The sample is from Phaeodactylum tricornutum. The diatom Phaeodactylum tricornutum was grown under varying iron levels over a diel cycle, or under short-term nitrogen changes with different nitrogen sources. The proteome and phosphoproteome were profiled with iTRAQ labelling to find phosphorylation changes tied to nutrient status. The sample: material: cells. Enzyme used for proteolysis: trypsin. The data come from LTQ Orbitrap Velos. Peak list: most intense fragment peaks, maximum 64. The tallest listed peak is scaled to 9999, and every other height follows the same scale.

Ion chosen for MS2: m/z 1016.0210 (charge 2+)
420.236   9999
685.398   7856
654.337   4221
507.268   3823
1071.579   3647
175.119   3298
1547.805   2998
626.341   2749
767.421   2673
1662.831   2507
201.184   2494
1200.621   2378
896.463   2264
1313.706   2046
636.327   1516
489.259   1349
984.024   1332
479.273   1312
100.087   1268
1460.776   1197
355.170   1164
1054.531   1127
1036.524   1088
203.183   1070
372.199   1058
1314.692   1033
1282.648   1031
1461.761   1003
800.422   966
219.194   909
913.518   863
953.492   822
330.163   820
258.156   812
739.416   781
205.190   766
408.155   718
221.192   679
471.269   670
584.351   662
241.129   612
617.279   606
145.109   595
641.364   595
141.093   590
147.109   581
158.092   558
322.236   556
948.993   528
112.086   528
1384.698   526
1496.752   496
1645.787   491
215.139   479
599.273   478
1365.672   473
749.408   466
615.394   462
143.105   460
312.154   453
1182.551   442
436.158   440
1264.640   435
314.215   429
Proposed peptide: [iTRAQ8plex]-DSFIEGTIDTLVNM[Oxidation]R, very strong
Molecular formula: C80[13C]7H143N22[15N]O30S; Precursor error: -1.1 ppm; Intensity explained: 74%; Bond coverage: 10 of 14; Taxon: Phaeodactylum tricornutum
Annotation:
175.119 y1
749.408 y6
489.259 y8²⁺
1264.640 y11
420.236 b1
507.268 b2
654.337 b3
767.421 b4
896.463 b5
953.492 b6
1054.531 b7
1282.648 b9
1496.752 b11
158.092 y1-NH3
258.156 y2-CH4SO
372.199 y3-CH4SO
471.269 y4-CH4SO
584.351 y5-CH4SO
685.398 y6-CH4SO
800.422 y7-CH4SO
1071.579 y10-CH4SO
1200.621 y11-CH4SO
1313.706 y12-CH4SO
1460.776 y13-CH4SO
1547.805 y14-CH4SO
636.327 b3-H2O
1036.524 b7-H2O
1365.672 b10-H2O
479.273 a2
626.341 a3
984.024 precursor-CH4SO²⁺
215.139 int TI
312.154 int TID-H2O
330.163 int TID
112.086 imm(R-NH3)